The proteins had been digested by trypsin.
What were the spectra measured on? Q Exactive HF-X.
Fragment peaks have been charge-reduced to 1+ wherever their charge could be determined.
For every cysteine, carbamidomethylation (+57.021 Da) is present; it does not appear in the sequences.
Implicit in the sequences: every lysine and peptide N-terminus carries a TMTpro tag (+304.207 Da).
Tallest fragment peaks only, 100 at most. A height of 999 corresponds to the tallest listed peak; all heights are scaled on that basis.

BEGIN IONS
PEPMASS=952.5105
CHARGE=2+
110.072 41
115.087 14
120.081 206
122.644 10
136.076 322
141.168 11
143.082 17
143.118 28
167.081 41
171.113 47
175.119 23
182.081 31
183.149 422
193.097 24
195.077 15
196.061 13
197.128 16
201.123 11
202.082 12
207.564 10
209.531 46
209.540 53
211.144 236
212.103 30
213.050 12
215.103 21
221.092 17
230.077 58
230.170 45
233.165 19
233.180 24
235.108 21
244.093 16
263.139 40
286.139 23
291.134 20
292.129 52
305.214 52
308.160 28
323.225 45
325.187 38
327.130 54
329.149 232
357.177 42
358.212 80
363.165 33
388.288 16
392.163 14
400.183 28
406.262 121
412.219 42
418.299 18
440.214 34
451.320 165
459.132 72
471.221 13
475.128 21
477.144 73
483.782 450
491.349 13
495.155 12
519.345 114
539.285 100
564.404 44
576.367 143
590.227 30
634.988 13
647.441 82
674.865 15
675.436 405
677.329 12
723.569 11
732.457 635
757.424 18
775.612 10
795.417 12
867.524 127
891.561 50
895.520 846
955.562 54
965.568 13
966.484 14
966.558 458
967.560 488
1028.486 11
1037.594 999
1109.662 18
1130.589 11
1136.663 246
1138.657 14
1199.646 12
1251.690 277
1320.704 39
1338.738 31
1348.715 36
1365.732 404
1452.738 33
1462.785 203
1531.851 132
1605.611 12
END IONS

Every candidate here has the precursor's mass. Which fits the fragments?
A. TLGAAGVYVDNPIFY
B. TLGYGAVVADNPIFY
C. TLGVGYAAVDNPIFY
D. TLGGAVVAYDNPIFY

C. b and y ions matched in the spectrum: 11 for A, 11 for B, 15 for C and 10 for D.

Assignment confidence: secure, 99%
Peak annotations:
  115.087 int AA-CO
  120.081 imm. F
  136.076 imm. Y
  143.082 int AA
  143.118 int LG-CO
  171.113 int LG
  182.081 y1
  183.149 int PI-CO
  193.097 int GY-CO
  202.082 int DN-CO
  211.144 int PI
  212.103 int NP
  215.103 int VD
  221.092 int GY
  230.077 int DN
  235.108 int YA
  286.139 int AVD
  292.129 int GYA
  305.214 intact tag
  325.187 int NPI
  327.130 int DNP
  329.149 y2
  357.177 int AAVD
  358.212 int PIF
  363.165 int GYAA
  400.183 int AVDN
  406.262 b1
  440.214 int DNPI
  491.349 a2
  519.345 b2
  539.285 y4
  576.367 b3
  647.441 a4
  675.436 b4
  732.457 b5
  867.524 a6
  895.520 b6
  966.558 b7
  967.560 b7 isotope
  1037.594 b8
  1136.663 b9
  1251.690 b10
  1348.715 b11-NH3
  1365.732 b11
  1462.785 b12